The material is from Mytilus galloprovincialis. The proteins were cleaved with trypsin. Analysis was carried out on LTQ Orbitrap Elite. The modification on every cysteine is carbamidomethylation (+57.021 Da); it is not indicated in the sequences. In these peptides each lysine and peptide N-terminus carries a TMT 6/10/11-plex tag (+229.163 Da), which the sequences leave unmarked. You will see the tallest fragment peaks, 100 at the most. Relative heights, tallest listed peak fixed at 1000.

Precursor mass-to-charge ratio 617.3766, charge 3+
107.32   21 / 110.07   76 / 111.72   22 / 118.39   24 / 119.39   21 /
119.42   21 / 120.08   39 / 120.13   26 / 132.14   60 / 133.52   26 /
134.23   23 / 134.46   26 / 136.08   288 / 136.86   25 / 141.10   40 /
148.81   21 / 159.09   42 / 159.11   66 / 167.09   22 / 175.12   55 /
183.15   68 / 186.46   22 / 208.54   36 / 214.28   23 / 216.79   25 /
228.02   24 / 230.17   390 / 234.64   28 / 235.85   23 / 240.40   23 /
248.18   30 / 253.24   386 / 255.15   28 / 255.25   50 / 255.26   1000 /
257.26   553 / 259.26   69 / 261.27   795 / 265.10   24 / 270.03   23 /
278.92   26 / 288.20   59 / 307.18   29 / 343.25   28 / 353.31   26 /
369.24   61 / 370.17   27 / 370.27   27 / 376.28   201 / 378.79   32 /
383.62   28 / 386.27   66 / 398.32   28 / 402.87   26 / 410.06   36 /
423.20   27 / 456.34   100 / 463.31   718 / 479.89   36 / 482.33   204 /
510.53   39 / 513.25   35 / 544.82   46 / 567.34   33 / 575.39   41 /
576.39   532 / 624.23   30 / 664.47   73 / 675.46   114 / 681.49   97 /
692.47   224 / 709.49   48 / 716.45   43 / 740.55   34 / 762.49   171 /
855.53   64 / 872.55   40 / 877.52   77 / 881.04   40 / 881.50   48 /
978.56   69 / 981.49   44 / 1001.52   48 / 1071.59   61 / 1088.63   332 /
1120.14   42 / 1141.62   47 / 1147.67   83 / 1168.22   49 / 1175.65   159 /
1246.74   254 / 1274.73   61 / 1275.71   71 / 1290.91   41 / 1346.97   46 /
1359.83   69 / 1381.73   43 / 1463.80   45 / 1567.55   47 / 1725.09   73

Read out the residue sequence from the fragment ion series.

Precursor at m/z 617.3766 and 3+, hence neutral mass 1849.108 Da.

y ladder, starting at 19.018 for water plus a proton, read from the C-terminus:
y1 376.28: +357.26 = K(+229.16)
y2 463.31: +87.03 = S
y3 576.39: +113.08 = L/I
y4 675.46: +99.07 = V
y5 762.49: +87.03 = S
y6 877.52: +115.03 = D
y7 978.56: +101.04 = T
y8 1141.62: +163.06 = Y
The whole peptide (MH+) lies 708.50 above the last y ion, matching a gap, left open

From a start of one proton (1.007), the b ions read from the N-terminal end:
b1 386.27: +385.26 = R with the terminal +229.16
b ion 709.49: +323.22 = a gap, left open
b ion 872.55: +163.06 = Y
b ion 1088.63: +216.08 = possibly D + T, or E + S
b ion 1175.65: +87.02 = S
b ion 1274.73: +99.08 = V
From the final b ion to the full peptide (MH+, water subtracted): 557.37 = a gap, left open

The steps fix R(323.22 Da)YTDSVLSK, where a mass stands for residues that they leave open. Mass does not tell L from I, so L stands for either.

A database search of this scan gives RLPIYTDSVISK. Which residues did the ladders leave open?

The gap of 323.22 is LPI, calculated 323.221.
Calculated mass 1849.108 Da; observed 1849.108 Da.

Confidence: confident
Explained peaks: {"immonium Y": 136.08, "cleaved tag": 230.17, "y1": 376.28, "b1": 386.27, "y2": 463.31, "b2-NH3": 482.33, "b7^2": 544.82, "y3": 576.39, "y4": 675.46, "a4": 681.49, "b4-NH3": 692.47, "b4": 709.49, "y5": 762.49, "b5-NH3": 855.53, "b5": 872.55, "y6": 877.52, "y7": 978.56, "b7-NH3": 1071.59, "b7": 1088.63, "y8": 1141.62, "a8": 1147.67, "b8": 1175.65, "a9": 1246.74, "b9": 1274.73}